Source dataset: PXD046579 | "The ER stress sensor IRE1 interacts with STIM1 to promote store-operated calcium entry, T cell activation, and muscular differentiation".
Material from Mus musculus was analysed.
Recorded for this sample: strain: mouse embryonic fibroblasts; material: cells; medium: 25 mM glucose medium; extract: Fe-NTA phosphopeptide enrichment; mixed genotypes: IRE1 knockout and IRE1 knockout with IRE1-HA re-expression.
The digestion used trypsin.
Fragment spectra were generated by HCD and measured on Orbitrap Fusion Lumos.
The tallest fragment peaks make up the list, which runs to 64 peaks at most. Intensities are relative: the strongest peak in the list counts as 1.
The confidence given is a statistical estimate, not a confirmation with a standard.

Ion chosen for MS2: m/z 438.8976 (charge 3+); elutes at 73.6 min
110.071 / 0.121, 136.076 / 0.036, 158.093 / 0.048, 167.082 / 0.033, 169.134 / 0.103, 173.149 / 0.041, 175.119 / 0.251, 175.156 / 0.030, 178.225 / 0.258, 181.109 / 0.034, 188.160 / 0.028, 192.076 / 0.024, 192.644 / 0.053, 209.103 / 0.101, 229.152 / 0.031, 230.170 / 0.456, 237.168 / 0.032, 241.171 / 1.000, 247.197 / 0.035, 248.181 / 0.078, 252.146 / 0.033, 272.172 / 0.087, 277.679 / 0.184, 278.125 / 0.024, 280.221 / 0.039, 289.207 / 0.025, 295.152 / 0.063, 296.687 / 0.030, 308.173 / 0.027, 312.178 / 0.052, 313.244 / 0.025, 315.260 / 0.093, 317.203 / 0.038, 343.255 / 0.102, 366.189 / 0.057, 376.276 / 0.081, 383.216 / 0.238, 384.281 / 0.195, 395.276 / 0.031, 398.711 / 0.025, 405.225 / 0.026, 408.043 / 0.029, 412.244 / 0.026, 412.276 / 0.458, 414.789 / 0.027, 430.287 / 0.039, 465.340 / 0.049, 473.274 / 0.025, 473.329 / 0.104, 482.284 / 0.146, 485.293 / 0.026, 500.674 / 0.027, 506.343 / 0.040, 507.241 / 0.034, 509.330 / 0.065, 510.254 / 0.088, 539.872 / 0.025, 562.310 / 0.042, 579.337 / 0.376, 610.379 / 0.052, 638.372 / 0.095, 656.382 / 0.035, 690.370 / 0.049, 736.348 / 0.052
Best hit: (tmt)-LS(ph)PEPVAHR [high, 99%]
Molecular formula: C52[13C]4H93N15[15N]O18P; Calculated monoisotopic mass: 1313.6696 Da; Precursor mass error: +1.0 ppm; Backbone bonds with an ion: 7 of 8; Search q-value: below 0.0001; Stretches of unproven order: P3-E4
Fragment annotation: Imm-H at 110.071, y1-NH3 at 158.093, y1 at 175.119, whole tag at 230.170, y2-NH3 at 295.152, VAH internal at 308.173, y2 at 312.178, a1 at 315.260, b1 at 343.255, y3-NH3 at 366.189, y3 at 383.216, PVAH internal at 405.225, b2-H3PO4 at 412.276, y4 at 482.284, b3-H3PO4 at 509.330, b2 at 510.254, y5-NH3 at 562.310, y5 at 579.337, b4-H3PO4 at 638.372, y6-H2O at 690.370, b4 at 736.348